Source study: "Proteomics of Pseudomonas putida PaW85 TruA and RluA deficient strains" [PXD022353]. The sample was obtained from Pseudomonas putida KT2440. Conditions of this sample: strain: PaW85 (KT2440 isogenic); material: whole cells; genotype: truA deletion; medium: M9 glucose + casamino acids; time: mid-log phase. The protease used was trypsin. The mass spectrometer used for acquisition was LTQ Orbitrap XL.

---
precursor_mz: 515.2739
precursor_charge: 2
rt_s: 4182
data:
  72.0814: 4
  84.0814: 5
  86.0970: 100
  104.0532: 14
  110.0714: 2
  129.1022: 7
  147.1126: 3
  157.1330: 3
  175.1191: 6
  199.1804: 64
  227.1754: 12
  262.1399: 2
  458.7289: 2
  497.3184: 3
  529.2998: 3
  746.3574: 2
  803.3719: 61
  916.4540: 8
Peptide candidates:
* IIGGC(+57.02)GPIDK [0.99]
Theoretical neutral mass: 1028.5325 Da
Matched intensity: 89%
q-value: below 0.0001
Organism: Pseudomonas putida
Measured neutral mass: 1028.533 Da
Stretches of unproven order: G4-C5, G6-I8
Fragment matches: 86.0970 (immonium L/I), 199.1804 (a2), 803.3719 (y8), 227.1754 (b2), 916.4540 (y9), 129.1022 (y1-18), 84.0814 (immonium K-17), 529.2998 (y5), 147.1126 (y1), 458.7289 (y9^2), 746.3574 (y7), 262.1399 (y2)